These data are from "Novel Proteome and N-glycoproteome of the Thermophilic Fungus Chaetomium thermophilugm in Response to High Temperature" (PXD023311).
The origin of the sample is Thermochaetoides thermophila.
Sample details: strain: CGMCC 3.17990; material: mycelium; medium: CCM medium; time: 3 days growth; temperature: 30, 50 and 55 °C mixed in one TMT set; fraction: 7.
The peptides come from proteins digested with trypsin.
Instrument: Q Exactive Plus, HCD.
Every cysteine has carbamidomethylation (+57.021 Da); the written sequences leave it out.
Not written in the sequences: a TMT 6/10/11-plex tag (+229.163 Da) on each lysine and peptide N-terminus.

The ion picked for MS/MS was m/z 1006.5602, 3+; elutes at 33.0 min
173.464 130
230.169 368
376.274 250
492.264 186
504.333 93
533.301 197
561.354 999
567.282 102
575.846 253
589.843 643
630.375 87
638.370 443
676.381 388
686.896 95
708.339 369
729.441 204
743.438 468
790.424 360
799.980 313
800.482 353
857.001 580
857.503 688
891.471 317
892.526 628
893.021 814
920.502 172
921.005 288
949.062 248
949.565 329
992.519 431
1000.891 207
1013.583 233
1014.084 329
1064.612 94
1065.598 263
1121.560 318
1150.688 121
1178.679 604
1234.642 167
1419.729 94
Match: FDTDKLPPILNALETTNN(deam)GQK (very strong)
Elemental formula: C126[13C]12H224N29[15N]3O42
Mass error: -3.4 ppm
Intensity explained: 93%
Bonds covered: 18 of 20
Protein's organism: Chaetomium thermophilum
Observed mass: 3016.659 Da
Ion assignments: 230.169 -> intact tag, 376.274 -> y1, 492.264 -> b2, 504.333 -> y2, 533.301 -> b5^2, 561.354 -> y3, 589.843 -> b6^2, 638.370 -> b7^2, 676.381 -> y4, 686.896 -> b8^2, 708.339 -> b4, 743.438 -> b9^2, 790.424 -> y5, 799.980 -> b10^2, 800.482 -> b10^2 M+1, 857.001 -> b11^2, 857.503 -> b11^2 M+1, 891.471 -> y6, 892.526 -> b12^2, 893.021 -> b12^2 M+1, 920.502 -> y15^2, 921.005 -> y15^2 M+1, 949.062 -> b13^2, 949.565 -> b13^2 M+1, 992.519 -> y7, 1000.891 -> prec-17^3, 1013.583 -> b14^2, 1014.084 -> b14^2 M+1, 1065.598 -> b5, 1121.560 -> y8, 1150.688 -> a6, 1178.679 -> b6, 1234.642 -> y9, 1419.729 -> y11